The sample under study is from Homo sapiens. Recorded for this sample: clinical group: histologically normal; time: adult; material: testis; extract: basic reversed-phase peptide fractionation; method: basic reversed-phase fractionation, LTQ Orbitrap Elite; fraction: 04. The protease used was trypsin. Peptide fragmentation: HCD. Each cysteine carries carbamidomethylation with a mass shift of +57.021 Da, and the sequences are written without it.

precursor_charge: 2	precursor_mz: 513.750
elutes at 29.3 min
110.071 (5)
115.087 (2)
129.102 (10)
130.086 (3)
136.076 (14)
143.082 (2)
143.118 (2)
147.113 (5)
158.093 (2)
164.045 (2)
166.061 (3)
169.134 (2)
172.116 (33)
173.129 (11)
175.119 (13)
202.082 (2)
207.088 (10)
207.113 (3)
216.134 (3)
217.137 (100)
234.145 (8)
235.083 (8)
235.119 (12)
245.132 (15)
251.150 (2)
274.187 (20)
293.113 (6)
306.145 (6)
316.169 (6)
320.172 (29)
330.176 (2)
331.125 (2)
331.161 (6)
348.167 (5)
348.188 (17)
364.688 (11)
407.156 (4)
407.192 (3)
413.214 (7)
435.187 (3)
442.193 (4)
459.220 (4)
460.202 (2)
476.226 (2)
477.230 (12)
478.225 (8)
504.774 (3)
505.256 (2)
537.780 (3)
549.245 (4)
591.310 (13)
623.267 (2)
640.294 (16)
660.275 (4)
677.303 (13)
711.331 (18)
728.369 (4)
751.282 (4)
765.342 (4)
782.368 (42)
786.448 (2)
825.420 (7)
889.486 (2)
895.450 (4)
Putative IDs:
- MIAAYENSK, 0.99
Mods: none; Molecular formula: C44H71N11O15S; Bonds covered: 8 of 8; Protein match: RING finger protein 17 (RNF17, Q9BXT8); Taxon: Homo sapiens; Observed mass: 1025.485 Da; Stretches of unproven order: none
Matched peaks: 115.087 -> AA-CO internal | 129.102 -> y1-H2O+ | 130.086 -> y1-NH3+ | 136.076 -> immonium Y | 143.082 -> AA internal | 147.113 -> y1+ | 202.082 -> NS internal | 216.134 -> y2-H2O+ | 217.137 -> a2+ | 234.145 -> y2+ | 245.132 -> b2+ | 293.113 -> YE internal | 306.145 -> AAY internal | 316.169 -> b3+ | 330.176 -> y3-H2O+ | 331.125 -> ENS internal | 331.161 -> y3-NH3+ | 348.188 -> y3+ | 407.156 -> YEN internal | 435.187 -> AAYE internal | 459.220 -> y4-H2O+ | 460.202 -> y4-NH3+ | 477.230 -> y4+ | 623.267 -> y5-NH3+ | 640.294 -> y5+ | 711.331 -> y6+ | 765.342 -> y7-NH3+ | 782.368 -> y7+ | 895.450 -> y8+